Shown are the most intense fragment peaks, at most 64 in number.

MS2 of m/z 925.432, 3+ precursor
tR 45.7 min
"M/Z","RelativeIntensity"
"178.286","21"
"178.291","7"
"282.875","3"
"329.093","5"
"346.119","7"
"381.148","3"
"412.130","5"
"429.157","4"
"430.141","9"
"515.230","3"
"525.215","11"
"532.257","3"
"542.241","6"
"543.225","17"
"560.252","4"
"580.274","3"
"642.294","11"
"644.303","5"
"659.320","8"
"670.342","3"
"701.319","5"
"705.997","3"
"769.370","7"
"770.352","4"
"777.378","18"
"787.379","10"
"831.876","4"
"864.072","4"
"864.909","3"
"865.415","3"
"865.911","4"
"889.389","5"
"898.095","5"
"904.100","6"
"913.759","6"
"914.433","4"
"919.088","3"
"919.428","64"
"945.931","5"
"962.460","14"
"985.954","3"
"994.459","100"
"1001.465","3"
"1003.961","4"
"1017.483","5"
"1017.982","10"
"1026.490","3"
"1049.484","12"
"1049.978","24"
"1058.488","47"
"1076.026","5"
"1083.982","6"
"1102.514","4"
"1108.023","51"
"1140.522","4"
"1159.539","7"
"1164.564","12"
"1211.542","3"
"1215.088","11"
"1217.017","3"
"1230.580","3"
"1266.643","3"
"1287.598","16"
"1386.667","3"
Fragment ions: 329.093 is b3-NH3+, 346.119 is b3+, 429.157 is b4-H2O+, 430.141 is b4-NH3+, 532.257 is y4-NH3+, 542.241 is b5-H2O+, 543.225 is b5-NH3+, 560.252 is b5+, 580.274 is y10++, 642.294 is b6-NH3+, 644.303 is y12++, 659.320 is b6+, 701.319 is int PLDM[+15.9949]EV, 769.370 is b7-H2O+, 770.352 is b7-NH3+, 777.378 is y6+, 787.379 is b7+, 831.876 is y15++, 889.389 is y16++, 904.100 is p-CH4SO+++, 914.433 is y7+, 919.428 is p-H2O+++, 945.931 is y17++, 962.460 is y18-CH4SO++, 985.954 is y18-NH3++, 994.459 is y18++, 1001.465 is y8+, 1026.490 is y19-CH4SO++, 1049.484 is y19-H2O++, 1049.978 is y19-NH3++, 1058.488 is y19++, 1076.026 is y20-CH4SO++, 1102.514 is y9+, 1108.023 is y20++, 1159.539 is y10+, 1164.564 is y21++, 1215.088 is y22++, 1230.580 is y11+, 1287.598 is y12+, 1386.667 is y13+
Rank 1: QGC[+57.0215]TIVQPLDM[+15.9949]EVGAGTSHPMTC[+57.0215]LR
Assignment confidence: 99%
Competing matches: none found
Modifications: carbamidomethylation on C3, oxidation on M11 and carbamidomethylation on C23
Calculated monoisotopic mass: 2773.2656 Da
Matched intensity: 81%
Bond coverage: 16 of 24
Precursor neutral mass: 2773.274 Da
Order not fixed by the main ion series: Q1-C3, M11-E12, P20-R25

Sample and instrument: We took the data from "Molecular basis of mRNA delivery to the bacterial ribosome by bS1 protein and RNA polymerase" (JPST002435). The analysed material came from Escherichia coli. The study examines how the 30S ribosomal subunit is recruited to mRNAs by ribosomal protein bS1 and RNA polymerase, combining cryo-EM, single-molecule fluorescence and whole-cell cross-linking mass spectrometry. These runs are peptide size-exclusion fractions of one cross-linked E. coli sample enriched by RNA polymerase (RpoB) pull-down, each injected once or twice. Conditions of this sample: fraction: peptide SEC fraction 7. The peptides come from proteins digested with trypsin. The instrument was Orbitrap Fusion Lumos, and the fragmentation method was HCD.